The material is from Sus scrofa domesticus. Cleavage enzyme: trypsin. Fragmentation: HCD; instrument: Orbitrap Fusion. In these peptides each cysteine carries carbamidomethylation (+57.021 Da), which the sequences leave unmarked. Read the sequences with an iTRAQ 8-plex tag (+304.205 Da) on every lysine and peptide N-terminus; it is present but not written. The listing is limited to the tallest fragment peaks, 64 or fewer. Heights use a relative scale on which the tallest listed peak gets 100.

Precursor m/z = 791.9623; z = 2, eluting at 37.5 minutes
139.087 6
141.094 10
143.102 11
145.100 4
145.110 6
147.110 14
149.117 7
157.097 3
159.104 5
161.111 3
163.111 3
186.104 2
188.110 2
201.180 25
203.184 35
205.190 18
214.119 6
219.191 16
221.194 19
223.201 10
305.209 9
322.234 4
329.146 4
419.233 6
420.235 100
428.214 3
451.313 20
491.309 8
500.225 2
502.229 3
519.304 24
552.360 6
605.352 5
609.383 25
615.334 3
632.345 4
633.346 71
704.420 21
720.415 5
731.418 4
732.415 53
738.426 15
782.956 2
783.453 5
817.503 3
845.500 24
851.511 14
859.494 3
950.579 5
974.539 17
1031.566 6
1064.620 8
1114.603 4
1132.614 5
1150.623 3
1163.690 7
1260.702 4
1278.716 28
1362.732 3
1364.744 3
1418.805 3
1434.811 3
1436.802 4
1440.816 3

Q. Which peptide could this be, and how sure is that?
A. DVNVIEGTK
Assignment confidence: 0.99

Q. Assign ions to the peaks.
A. 451.313: y1; 552.360: y2; 609.383: y3; 738.426: y4; 851.511: y5; 950.579: y6; 1064.620: y7; 1163.690: y8; 420.235: b1; 519.304: b2; 633.346: b3; 732.415: b4; 845.500: b5; 974.539: b6; 1031.566: b7; 1132.614: b8; 720.415: y4-H2O; 615.334: b3-H2O; 1114.603: b8-H2O; 491.309: a2; 605.352: a3; 704.420: a4; 817.503: a5; 782.956: prec-H2O++; 783.453: prec-NH3++; 214.119: int(VN); 305.209: tag ion